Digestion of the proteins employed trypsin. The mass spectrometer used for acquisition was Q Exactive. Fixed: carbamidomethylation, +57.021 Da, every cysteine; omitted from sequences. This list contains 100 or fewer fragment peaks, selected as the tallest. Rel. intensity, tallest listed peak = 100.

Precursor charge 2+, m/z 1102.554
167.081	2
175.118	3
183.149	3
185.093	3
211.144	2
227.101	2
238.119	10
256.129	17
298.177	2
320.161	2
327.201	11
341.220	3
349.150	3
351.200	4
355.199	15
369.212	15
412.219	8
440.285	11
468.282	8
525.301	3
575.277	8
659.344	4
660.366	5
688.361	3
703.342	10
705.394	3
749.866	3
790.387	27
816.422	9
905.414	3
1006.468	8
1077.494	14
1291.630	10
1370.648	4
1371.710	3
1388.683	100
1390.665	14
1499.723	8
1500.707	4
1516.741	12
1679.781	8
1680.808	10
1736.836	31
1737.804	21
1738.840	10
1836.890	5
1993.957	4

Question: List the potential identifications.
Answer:
#1 IPSAVGYQPTLATDMGGLQER	0.99

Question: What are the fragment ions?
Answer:
167.081: internal PS-H2O
175.118: y1
183.149: a2
185.093: internal PS
211.144: b2
238.119: internal PSA-H2O
256.129: internal PSA
298.177: b3
320.161: internal VGY
341.220: a4
349.150: internal GYQ
351.200: b4-H2O
355.199: internal PSAV
369.212: b4
412.219: internal PSAVG
440.285: a5
468.282: b5
525.301: b6
575.277: internal PSAVGY
659.344: y6
660.366: a7
688.361: b7
749.866: y14-H2O 2+
790.387: y7
816.422: b8
905.414: y8
1006.468: y9
1077.494: y10
1291.630: y12
1388.683: y13
1499.723: y14-NH3
1516.741: y14
1679.781: y15
1736.836: y16
1993.957: y19

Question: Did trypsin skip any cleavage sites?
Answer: There are none.

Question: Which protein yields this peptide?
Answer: ATP synthase subunit beta (PANT1444_LOCUS20575, A0A7S0I4T9), residues 292 to 312.

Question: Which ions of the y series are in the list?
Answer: y1, y6, y7, y8, y9, y10, y12, y13, y14, y15, y16 and y19.

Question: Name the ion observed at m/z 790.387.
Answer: That's y7 at m/z 790.387, in other words the last 7 residues (MGGLQER), charge 1+.